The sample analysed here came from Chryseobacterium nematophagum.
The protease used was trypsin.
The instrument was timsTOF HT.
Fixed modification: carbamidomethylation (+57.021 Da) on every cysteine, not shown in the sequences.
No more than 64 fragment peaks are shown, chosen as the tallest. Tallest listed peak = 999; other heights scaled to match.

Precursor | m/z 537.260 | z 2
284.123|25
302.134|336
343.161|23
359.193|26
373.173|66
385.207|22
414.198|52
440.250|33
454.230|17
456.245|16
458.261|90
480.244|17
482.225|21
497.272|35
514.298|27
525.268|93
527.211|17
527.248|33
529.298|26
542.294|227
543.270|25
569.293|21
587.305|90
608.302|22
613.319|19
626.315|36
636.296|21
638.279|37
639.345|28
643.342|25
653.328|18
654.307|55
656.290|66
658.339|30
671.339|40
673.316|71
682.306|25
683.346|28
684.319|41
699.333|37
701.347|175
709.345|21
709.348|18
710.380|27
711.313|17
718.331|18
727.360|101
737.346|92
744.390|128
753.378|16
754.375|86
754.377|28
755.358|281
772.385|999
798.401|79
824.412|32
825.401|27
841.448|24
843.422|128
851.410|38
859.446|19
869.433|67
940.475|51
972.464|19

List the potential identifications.
1) TEKVENAPAD (99%)

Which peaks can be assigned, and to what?
y3-H2O = 284.123; y3 = 302.134; internal VEN = 343.161; b3 = 359.193; y4 = 373.173; internal VENA = 414.198; b4-H2O = 440.250; b4 = 458.261; b5-H2O = 569.293; b5 = 587.305; b6-NH3 = 684.319; b6 = 701.347; a7 = 744.390; b7-H2O = 754.375; b7-NH3 = 755.358; b7 = 772.385; a8 = 841.448; y8 = 843.422; b8 = 869.433; b9 = 940.475; y9 = 972.464

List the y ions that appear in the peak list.
y3, y4, y8 and y9.

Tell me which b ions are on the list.
b3, b4, b5, b6, b7, b8 and b9.

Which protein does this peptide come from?
DUF4377 domain-containing protein (D1632_13640, A0A3M7LC77), residues 45 to 54.

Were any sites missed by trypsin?
Missed cleavages: 1; C-terminal to K3.